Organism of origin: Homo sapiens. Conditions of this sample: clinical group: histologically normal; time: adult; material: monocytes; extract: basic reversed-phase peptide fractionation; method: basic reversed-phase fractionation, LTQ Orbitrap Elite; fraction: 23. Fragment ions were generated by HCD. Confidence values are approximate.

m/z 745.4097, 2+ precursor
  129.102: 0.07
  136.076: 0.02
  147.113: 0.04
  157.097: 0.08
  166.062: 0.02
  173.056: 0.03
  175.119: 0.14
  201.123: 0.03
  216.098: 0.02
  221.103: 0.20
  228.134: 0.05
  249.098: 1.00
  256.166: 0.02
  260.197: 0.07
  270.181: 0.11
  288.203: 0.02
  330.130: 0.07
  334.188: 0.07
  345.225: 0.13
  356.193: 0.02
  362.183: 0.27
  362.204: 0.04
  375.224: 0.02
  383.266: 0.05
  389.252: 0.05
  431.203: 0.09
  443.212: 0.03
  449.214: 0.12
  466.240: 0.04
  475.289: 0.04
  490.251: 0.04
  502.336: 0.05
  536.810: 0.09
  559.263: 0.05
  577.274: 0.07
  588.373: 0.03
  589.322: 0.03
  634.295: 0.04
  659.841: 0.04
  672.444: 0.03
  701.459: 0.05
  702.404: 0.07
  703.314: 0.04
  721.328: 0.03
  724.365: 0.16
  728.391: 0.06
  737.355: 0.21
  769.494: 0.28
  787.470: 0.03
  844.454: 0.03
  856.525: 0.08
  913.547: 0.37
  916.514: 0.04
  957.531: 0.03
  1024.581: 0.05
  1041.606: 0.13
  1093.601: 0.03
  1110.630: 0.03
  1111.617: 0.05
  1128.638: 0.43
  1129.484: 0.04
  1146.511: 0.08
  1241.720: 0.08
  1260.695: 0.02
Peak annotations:
175.119 y1 +R
288.203 y2 +L
389.252 y3 +T
502.336 y4 +L
672.444 y6 +GI
769.494 y7 +P
856.525 y8 +S
913.547 y9 +G
1041.606 y10 +Q
1128.638 y11 +S
1241.720 y12 +I
249.098 b2 +(-17.03)-QH
362.183 b3 +I
449.214 b4 +S
577.274 b5 +Q
634.295 b6 +G
721.328 b7 +S
1024.581 y10-NH3
1110.630 y11-H2O
1111.617 y11-NH3
431.203 b4-H2O
559.263 b5-H2O
703.314 b7-H2O
221.103 a2
334.188 a3
201.123 int(IS)
216.098 int(SQ)
466.240 int(HISQ)
Proposed peptide: (-17.03)-QHISQGSPGILTLR - near certain, 99%
Intensity explained: 66% | Bond coverage: 11 of 13 | From protein: Ubiquitin-like modifier-activating enzyme 7 (UBA7, P41226) | Protein's organism: Homo sapiens